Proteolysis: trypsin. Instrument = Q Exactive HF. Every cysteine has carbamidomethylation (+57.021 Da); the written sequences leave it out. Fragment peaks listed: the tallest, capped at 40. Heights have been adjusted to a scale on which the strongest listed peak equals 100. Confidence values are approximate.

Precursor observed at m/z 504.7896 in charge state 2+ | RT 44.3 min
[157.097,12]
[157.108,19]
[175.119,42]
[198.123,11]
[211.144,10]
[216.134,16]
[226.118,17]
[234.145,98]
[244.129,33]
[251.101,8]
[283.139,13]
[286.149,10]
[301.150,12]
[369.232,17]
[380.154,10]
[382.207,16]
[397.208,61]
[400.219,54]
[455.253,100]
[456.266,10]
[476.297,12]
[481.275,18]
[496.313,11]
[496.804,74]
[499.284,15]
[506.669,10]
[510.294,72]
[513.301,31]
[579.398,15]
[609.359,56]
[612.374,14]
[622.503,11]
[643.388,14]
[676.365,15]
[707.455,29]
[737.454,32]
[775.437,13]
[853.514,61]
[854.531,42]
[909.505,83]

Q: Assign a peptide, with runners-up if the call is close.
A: VGDKVLYSK
Conf.: confident, 99%

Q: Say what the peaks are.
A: {"234.15": "y(2)+", "397.21": "y(3)+", "510.29": "y(4)+", "609.36": "y(5)+", "737.45": "y(6)+", "369.23": "y(6)++", "909.51": "y(8)+", "455.25": "y(8)++", "157.10": "b(2)+", "400.22": "b(4)+", "499.28": "b(5)+", "612.37": "b(6)+", "775.44": "b(7)+", "216.13": "y(2)-H2O+", "382.21": "b(4)-H2O+", "481.28": "b(5)-H2O+", "244.13": "a(3)+", "251.10": "int. YS", "301.15": "int. GDK"}

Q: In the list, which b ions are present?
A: b2, b4, b5, b6 and b7.

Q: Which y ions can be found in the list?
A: y2, y3, y4, y5, y6 and y8.